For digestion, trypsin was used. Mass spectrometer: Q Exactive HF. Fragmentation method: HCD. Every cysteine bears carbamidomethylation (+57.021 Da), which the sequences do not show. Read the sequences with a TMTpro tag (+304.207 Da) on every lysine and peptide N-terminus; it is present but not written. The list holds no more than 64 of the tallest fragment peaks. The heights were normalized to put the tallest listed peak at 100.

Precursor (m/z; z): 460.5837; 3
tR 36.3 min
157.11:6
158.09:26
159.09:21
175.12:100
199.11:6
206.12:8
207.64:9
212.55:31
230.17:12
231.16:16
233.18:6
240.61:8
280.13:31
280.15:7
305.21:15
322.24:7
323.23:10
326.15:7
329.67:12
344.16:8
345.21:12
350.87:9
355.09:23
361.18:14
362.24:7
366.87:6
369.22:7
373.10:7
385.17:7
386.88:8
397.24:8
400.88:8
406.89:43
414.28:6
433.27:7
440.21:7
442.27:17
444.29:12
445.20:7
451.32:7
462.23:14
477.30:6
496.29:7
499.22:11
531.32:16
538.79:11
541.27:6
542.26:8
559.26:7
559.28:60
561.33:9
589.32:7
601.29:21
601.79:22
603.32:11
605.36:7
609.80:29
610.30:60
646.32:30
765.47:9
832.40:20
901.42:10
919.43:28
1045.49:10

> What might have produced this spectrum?
RSWSPTGER
How sure: 0.99

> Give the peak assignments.
- y1-H2O, 157.11
- y1-NH3, 158.09
- Imm-W, 159.09
- y1, 175.12
- internal-PT, 199.11
- b1^2+, 231.16
- y5^2+, 280.15
- intact tag, 305.21
- y3-NH3, 344.16
- y3, 361.18
- internal-PTGE, 385.17
- y4-NH3, 445.20
- y4, 462.23
- b2-NH3, 531.32
- b7^2+, 538.79
- y5-H2O, 541.27
- y5-NH3, 542.26
- y5, 559.28
- b8^2+, 603.32
- y6, 646.32
- y7, 832.40
- y8-H2O, 901.42
- y8, 919.43

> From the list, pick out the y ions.
y1, y3, y4, y5, y6, y7 and y8.

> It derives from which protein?
Hematopoietic progenitor cell antigen CD34 (Cd34, Q64314), residues 312 to 320.

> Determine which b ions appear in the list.
b1, b7 and b8.